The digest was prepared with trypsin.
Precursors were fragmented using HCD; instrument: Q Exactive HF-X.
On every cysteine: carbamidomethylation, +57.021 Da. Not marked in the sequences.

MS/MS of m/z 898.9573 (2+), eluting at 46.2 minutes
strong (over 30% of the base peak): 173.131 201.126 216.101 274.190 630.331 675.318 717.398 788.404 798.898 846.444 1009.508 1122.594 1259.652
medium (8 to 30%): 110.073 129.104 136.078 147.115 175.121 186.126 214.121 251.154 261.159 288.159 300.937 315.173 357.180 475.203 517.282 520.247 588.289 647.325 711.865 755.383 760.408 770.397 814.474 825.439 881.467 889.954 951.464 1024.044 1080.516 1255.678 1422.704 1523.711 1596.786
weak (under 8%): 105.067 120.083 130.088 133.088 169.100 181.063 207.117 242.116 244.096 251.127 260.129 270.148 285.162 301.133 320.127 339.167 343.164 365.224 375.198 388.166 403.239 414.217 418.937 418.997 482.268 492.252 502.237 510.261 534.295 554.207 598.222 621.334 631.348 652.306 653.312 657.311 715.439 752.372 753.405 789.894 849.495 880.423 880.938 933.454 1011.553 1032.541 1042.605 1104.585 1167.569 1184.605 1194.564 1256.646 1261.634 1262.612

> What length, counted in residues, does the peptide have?
A total of 15 residues.

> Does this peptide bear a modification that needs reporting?
The answer is no.

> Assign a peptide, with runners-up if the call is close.
1. SISSYHLYESINEVR [0.99]

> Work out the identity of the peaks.
1009.508  y8
1122.594  y9
1259.652  y10
630.331  y10²⁺
798.898  y13²⁺
675.318  b6
788.404  b7
173.131  a2
846.444  y7
274.190  y2
717.398  y6
216.101  int. NE-CO
201.126  b2
175.121  y1
647.325  a6
889.954  parent-H2O²⁺
110.073  H immonium
755.383  y12²⁺
1080.516  b9
357.180  b4-H2O
315.173  int. SIN
136.078  Y immonium
951.464  b8
760.408  a7
517.282  y4
711.865  y11²⁺
251.154  int. HL
520.247  b5-H2O
1523.711  b13
1596.786  y13
288.159  b3
770.397  b7-H2O
475.203  int. SSYH
657.311  b6-H2O
343.164  int. NEV
244.096  int. NE
414.217  int. YHL
789.894  y13-H2O²⁺
1104.585  y9-H2O
933.454  b8-H2O
270.148  b3-H2O
1262.612  b11-H2O
403.239  y3
301.133  int. YH
388.166  int. SYH

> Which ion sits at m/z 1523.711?
m/z 1523.711 corresponds to b13, i.e. the first 13 residues (SISSYHLYESINE), charge 1+.

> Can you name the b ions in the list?
b2, b3, b6, b7, b8, b9 and b13.

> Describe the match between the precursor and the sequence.
By calculation the m/z is 898.9443, which means an error of +14.4 ppm.

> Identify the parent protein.
Single-stranded-DNA-specific exonuclease RecJ (recJ, A0AAW9JRD0, Carnobacterium maltaromaticum), residues 393 to 407.